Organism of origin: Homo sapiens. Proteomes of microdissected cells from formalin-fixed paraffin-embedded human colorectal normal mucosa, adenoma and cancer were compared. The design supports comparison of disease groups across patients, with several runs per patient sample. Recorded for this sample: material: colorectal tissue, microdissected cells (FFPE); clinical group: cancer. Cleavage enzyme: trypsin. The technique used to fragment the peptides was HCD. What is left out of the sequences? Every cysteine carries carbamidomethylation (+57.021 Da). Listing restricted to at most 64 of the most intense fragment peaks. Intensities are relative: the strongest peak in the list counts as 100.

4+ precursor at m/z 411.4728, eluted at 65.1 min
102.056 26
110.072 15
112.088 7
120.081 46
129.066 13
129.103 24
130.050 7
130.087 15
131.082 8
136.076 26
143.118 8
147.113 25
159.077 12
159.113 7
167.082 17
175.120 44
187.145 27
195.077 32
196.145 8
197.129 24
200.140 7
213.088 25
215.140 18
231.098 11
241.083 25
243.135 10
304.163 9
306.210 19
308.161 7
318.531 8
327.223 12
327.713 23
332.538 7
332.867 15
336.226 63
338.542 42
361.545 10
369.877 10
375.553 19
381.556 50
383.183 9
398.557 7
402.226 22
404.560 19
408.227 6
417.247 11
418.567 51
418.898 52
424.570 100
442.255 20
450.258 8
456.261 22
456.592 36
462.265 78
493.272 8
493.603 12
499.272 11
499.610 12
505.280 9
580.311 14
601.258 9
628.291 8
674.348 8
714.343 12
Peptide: EELEEARDIARRR
Match confidence: 99%
Also possible: none close
Modified residues: none | Chemical formula: C66H115N25O24 | Mass error: +4.5 ppm
Explained peaks: 424.570 is y10^3, 462.265 is y11^3, 336.226 is y5^2, 381.556 is y9^3, 175.120 is y1, 338.542 is y8^3, 102.056 is a1, 241.083 is b2-H2O, 327.713 is y5-NH3^2, 456.261 is internal ARDI, 231.098 is a2, 505.280 is y12^3, 112.088 is imm R-NH3